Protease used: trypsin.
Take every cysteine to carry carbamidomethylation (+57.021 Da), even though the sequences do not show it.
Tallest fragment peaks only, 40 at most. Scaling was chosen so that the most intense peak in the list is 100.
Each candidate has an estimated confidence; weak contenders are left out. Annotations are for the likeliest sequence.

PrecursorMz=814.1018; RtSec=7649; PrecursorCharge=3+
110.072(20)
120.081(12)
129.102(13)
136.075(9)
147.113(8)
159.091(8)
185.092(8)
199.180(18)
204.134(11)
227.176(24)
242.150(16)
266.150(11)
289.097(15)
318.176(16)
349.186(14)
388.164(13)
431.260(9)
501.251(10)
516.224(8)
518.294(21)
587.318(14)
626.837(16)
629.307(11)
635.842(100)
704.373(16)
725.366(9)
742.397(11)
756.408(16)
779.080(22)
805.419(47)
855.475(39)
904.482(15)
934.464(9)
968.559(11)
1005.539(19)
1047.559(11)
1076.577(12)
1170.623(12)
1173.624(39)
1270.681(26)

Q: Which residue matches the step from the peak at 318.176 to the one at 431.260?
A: With a residue mass of 113.084, leucine or isoleucine (L/I) matches the gap of 113.084.

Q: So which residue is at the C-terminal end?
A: K (lysine).

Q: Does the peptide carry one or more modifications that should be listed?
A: None to report.

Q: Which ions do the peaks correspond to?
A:
147.113 y(1) +K
204.134 y(2) +G
318.176 y(3) +N
431.260 y(4) +L
518.294 y(5) +S
704.373 y(6) +W
805.419 y(7) +T
904.482 y(8) +V
1005.539 y(9) +T
1076.577 y(10) +A
1173.624 y(11) +P
587.318 y(11) 2+
1270.681 y(12) +P
635.842 y(12) 2+
227.176 b(2) +LL
756.408 b(6)
855.475 b(7) +V
968.559 b(8) +I
1170.623 b(10) +SD
129.102 y(1)-H2O
626.837 y(12)-H2O 2+
199.180 a(2)
242.150 int LQ
266.150 int PPA
289.097 int QC
388.164 int CQV
501.251 int CQVI
516.224 int QCQV
159.091 immonium W

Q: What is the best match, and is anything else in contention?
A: LLLQCQVISDPPATVTWSLNGK
Chance of being right: 0.99